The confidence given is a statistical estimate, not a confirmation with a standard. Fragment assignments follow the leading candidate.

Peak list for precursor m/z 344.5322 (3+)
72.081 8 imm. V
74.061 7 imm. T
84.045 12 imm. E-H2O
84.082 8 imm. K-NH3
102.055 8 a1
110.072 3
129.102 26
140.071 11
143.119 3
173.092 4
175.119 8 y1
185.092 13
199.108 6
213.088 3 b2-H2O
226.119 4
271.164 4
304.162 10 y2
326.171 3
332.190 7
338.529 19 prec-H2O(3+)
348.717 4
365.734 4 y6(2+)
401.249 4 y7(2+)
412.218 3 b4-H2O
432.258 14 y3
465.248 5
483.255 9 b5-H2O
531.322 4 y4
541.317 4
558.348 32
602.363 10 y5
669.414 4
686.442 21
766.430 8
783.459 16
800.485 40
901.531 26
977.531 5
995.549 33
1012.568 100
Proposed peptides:
1. ETAKAVKER - very strong, 99%
Modifications: none; Monoisotopic mass: 1030.5771 Da; Precursor error: -2.3 ppm; Share of listed intensity explained: 25%; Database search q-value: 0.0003; Protein match: Actin-related protein 3 (ACTR3, P61158); Position in protein: 222-230; Precursor neutral mass: 1030.575 Da; Order not fixed by the main ion series: E1-T2

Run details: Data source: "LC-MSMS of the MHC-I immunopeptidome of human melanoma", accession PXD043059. The sample analysed here came from Homo sapiens. Experimental condition: extract: MHC class I immunoprecipitated peptides. The samples were not digested with a protease. Spectrometer: orbitrap.